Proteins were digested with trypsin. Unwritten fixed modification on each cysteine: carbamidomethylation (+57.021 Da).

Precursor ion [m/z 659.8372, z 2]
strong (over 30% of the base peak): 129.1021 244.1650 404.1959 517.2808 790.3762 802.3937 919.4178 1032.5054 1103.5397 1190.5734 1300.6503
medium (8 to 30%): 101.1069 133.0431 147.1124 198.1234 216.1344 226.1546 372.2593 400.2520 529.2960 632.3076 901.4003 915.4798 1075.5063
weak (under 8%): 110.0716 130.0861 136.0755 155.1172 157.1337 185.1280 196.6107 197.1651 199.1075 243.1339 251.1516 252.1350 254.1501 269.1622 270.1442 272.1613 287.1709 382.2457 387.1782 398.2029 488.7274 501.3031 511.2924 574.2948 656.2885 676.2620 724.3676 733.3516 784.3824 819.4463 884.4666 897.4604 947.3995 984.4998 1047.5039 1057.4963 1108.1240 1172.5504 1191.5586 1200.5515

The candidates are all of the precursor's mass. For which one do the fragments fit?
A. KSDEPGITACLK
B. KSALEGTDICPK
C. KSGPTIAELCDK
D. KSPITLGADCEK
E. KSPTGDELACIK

Best fit: B
Matched b and y ions by option: 5 for A, 19 for B, 5 for C, 5 for D and 5 for E.

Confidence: near certain
Annotated peaks:
* 101.1069 = a1
* 129.1021 = y1-H2O
* 130.0861 = y1-NH3
* 133.0431 = immonium C(cam)
* 147.1124 = y1
* 157.1337 = internal AL-CO
* 185.1280 = internal AL
* 198.1234 = b2-H2O
* 199.1075 = b2-NH3
* 216.1344 = b2
* 226.1546 = y2-H2O
* 243.1339 = internal LE
* 244.1650 = y2
* 254.1501 = internal SAL-H2O
* 269.1622 = b3-H2O
* 270.1442 = b3-NH3
* 272.1613 = internal SAL
* 287.1709 = b3
* 372.2593 = a4
* 382.2457 = b4-H2O
* 387.1782 = y7-NH3++
* 400.2520 = b4
* 404.1959 = y3
* 501.3031 = a5
* 511.2924 = b5-H2O
* 517.2808 = y4
* 529.2960 = b5
* 632.3076 = y5
* 733.3516 = y6
* 784.3824 = b8-H2O
* 790.3762 = y7
* 802.3937 = b8
* 897.4604 = b9-H2O
* 901.4003 = y8-H2O
* 915.4798 = b9
* 919.4178 = y8
* 1032.5054 = y9
* 1057.4963 = b10-H2O
* 1075.5063 = b10
* 1103.5397 = y10
* 1172.5504 = b11
* 1190.5734 = y11